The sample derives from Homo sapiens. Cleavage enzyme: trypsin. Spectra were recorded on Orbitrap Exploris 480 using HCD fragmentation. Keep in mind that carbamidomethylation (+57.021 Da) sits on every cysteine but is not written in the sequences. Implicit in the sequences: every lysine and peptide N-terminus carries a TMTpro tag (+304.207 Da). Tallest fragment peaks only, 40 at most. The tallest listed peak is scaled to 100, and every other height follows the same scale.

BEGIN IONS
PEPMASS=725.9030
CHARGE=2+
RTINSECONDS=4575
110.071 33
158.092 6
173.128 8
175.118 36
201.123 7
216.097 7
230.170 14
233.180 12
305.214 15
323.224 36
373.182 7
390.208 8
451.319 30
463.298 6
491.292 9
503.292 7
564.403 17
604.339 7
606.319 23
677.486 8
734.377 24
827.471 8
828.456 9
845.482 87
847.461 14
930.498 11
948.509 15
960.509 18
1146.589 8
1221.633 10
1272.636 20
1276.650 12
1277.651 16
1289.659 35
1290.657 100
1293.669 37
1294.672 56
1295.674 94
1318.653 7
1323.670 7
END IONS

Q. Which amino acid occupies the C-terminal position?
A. Arginine, i.e. R.

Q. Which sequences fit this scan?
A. WDQLTLSQR [0.99]

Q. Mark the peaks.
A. 158.09 -> y(1)-NH3, 175.12 -> y(1), 305.21 -> intact tag, 373.18 -> y(3)-NH3, 390.21 -> y(3), 463.30 -> a(1), 491.29 -> b(1), 503.29 -> y(4), 604.34 -> y(5), 606.32 -> b(2), 734.38 -> b(3), 827.47 -> y(7)-H2O, 828.46 -> y(7)-NH3, 845.48 -> y(7), 847.46 -> b(4), 930.50 -> b(5)-H2O, 948.51 -> b(5), 960.51 -> y(8)

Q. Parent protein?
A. Metalloproteinase inhibitor 3 (TIMP3, P35625), residues 124 to 132.

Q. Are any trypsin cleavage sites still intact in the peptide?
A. No.

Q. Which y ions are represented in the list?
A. y1, y3, y4, y5, y7 and y8.

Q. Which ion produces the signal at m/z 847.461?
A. The peak at m/z 847.461 belongs to b(4), i.e. the first 4 residues (WDQL), charge 1+.